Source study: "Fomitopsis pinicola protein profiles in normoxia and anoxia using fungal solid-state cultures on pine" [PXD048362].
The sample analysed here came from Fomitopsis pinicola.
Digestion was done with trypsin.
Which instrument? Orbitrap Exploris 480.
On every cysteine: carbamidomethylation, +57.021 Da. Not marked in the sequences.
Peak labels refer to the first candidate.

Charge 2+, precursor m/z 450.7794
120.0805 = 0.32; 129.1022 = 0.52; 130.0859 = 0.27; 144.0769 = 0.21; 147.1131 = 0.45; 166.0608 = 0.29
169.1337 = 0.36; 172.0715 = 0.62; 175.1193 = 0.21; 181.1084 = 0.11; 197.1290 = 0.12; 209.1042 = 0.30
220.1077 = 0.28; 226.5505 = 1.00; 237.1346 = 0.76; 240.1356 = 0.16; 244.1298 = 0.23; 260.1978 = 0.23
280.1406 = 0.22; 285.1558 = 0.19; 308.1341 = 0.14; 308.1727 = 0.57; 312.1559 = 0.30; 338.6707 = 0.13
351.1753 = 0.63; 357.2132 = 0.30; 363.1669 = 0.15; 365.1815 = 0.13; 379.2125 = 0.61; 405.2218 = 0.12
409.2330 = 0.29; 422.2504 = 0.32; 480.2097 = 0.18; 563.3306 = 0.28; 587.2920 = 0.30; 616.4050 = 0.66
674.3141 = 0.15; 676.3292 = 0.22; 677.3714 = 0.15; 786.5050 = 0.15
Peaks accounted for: 147.1131 y1+, 260.1978 y2+, 616.4050 y6+, 786.5050 y8+, 172.0715 b2+, 285.1558 b3+, 129.1022 y1-H2O+, 130.0859 y1-NH3+, 144.0769 a2+, 244.1298 SGV internal, 357.2132 ISGV internal
Suggested sequence: NGISGVLIK
Reliability: 0.99
Runners-up: n/a
Monoisotopic mass: 899.5440 Da; Matched intensity: 30%; Cleavages seen: 5 of 8; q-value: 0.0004; Order taken from the database: S4-L7